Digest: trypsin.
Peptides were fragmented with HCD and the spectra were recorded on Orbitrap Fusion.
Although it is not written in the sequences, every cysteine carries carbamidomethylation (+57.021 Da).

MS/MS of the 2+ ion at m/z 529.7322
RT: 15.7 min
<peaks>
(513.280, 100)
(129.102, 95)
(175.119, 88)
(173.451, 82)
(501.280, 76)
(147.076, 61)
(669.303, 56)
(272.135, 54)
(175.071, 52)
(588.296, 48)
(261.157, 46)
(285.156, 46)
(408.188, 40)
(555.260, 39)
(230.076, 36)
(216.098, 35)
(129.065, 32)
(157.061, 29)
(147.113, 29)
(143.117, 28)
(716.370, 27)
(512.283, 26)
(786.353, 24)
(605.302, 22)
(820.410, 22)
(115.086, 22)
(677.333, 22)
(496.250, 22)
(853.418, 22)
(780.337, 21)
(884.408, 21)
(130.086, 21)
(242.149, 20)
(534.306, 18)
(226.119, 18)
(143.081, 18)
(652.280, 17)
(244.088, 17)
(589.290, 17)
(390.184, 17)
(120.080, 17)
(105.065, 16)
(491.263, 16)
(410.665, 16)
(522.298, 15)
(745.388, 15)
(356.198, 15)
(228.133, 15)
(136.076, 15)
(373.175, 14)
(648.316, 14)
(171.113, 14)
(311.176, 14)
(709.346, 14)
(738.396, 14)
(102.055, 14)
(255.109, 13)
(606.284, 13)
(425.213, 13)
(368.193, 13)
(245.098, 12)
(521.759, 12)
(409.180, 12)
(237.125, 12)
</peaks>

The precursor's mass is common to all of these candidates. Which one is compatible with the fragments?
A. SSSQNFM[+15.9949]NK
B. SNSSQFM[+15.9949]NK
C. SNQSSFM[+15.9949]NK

Choose A, SSSQNFM[+15.9949]NK. Totals of matched b and y ions: 6 for A, 4 for B and 4 for C.

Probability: 0.99
Marked peaks: 120.080 Imm-F, 129.102 y(1)-H2O, 130.086 y(1)-NH3, 147.076 a(2), 147.113 y(1), 157.061 b(2)-H2O, 175.071 b(2), 244.088 b(3)-H2O, 261.157 y(2), 408.188 y(3), 491.263 y(4)-CH4SO, 555.260 y(4), 605.302 y(5)-CH4SO, 652.280 y(5)-NH3, 669.303 y(5), 780.337 y(6)-NH3